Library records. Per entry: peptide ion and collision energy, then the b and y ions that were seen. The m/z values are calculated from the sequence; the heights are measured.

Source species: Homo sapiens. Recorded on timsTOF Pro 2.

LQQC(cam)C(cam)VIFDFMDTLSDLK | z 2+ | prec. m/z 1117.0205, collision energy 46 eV
462.256 411 y4
789.338 999 b6
1069.523 646 y9
1184.550 705 y10
1444.703 646 y12

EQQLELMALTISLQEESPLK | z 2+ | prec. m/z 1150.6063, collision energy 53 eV
260.197 194 y2
357.250 250 y3
386.167 231 b3
444.282 629 y4
499.251 721 b4
628.294 842 b5
702.367 194 y6
741.378 204 b6
830.425 509 y7
872.418 342 b7
943.455 999 b8
943.509 278 y8
1030.542 398 y9
1056.539 398 b9
1143.626 204 y10
1157.587 231 b10
1244.673 370 y11
1357.757 287 y12
1428.794 684 y13
1559.835 222 y14
1672.919 92 y15

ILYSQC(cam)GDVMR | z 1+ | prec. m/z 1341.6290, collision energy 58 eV
405.228 899 y3
577.276 350 y5
737.307 999 y6
765.360 250 b6
1228.545 366 y10

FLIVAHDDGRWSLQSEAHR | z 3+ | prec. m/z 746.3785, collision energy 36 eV
261.160 211 b2
374.244 288 b3
383.215 274 y3
473.312 50 b4
512.258 45 y4
544.349 112 b5
562.796 112 b10++
599.290 270 y5
663.837 333 y11++
681.408 144 b6
699.352 203 b12++
721.350 599 y12++
727.348 211 y6
755.894 103 b13++
778.864 99 y13++
847.393 274 y14++
882.912 999 y15++
911.462 50 b8
932.446 126 y16++
968.484 153 b9
988.988 459 y17++
1045.530 158 y18++
1113.544 342 y9
1124.585 45 b10
1310.664 54 b11
1326.666 50 y11

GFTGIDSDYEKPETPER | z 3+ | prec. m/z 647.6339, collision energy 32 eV
205.097 398 b2
306.145 537 b3
363.166 92 b4
364.682 518 y6++
401.214 675 y3
428.730 361 y7++
493.251 213 y8++
502.262 240 y4
574.783 657 y9++
631.305 462 y5
632.296 657 y10++
675.812 500 y11++
728.357 999 y6
733.326 629 y12++
789.868 546 y13++
818.378 222 y14++
819.370 259 b15++
856.452 453 y7
868.902 490 y15++
942.437 296 y16++
985.495 860 y8
1148.558 222 y9
1263.585 102 y10
1350.617 472 y11

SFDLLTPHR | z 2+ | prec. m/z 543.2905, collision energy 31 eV
350.135 963 b3
409.231 666 y3
463.219 404 b4
510.278 999 y4
623.362 500 y5
677.350 119 b6
736.446 583 y6
851.473 119 y7

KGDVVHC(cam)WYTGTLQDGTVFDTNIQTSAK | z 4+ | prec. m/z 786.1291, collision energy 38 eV
301.151 209 b3
305.182 418 y3
398.692 522 b7++
400.219 82 b4
406.230 879 y4
491.732 403 b8++
499.287 171 b5
534.288 999 y5
562.783 485 y10++
573.263 336 b9++
612.317 283 y11++
623.787 567 b10++
636.346 403 b6
647.372 186 y6
652.298 343 b11++
691.352 75 y13++
702.822 440 b12++
759.364 485 b13++
761.415 179 y7
796.377 89 b7
823.393 552 b14++
862.463 410 y8
880.907 306 b15++
909.417 731 b16++
948.471 425 y18++
959.941 500 b17++
977.490 597 y9
982.456 350 b8
1009.475 82 b18++
1124.558 373 y10
1140.523 75 b20++
1145.520 75 b9
1223.627 209 y11
1246.567 425 b10
1303.589 194 b11
1304.610 171 b23++
1324.674 350 y12
1381.696 201 y13
1404.636 82 b12
1517.721 82 b13

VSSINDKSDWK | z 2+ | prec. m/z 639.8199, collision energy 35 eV
274.140 105 b3
333.192 999 y2
387.224 117 b4
448.219 210 y3
501.267 294 b5
535.251 258 y4
616.294 161 b6
663.346 278 y5
744.389 105 b7
778.373 274 y6
831.421 44 b8
892.416 604 y7
946.448 383 b9
1005.500 435 y8
1092.532 85 y9
1132.527 133 b10
1179.564 129 y10

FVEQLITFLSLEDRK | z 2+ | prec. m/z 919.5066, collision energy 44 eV
504.245 999 b4
547.283 490 y4
617.329 926 b5
860.484 454 y7
1007.552 690 y8
1108.600 418 y9

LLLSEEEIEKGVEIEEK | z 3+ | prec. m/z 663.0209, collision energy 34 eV
227.175 273 b2
405.198 236 y3
466.258 999 y8++
518.282 217 y4
556.334 462 b5
621.335 236 b11++
647.325 236 y5
716.364 575 y12++
735.390 104 b13++
746.393 198 y6
780.886 631 y13++
803.415 217 y7
824.402 292 y14++
880.944 500 y15++
931.509 462 y8
937.486 424 y16++
1060.552 622 y9
1173.636 490 y10
1302.679 245 y11

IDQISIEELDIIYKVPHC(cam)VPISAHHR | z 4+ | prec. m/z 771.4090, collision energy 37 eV
357.177 999 b3
449.237 513 y3
470.261 432 b4
520.274 351 y4
655.830 486 y11++
705.365 932 y12++
720.390 405 y6
799.420 554 b7
817.443 486 y7
850.944 324 y14++
916.511 338 y8
928.462 162 b8
1021.541 351 y17++
1041.546 675 b9
1076.542 675 y9
1078.083 810 y18++
1142.605 500 y19++
1156.573 554 b10
1207.126 149 y20++
1307.184 878 y22++
1310.653 135 y11

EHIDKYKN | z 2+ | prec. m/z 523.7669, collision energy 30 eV
261.156 112 y2
380.193 999 b3
424.219 326 y3
552.314 225 y4
667.341 258 y5
780.425 404 y6
914.473 281 b7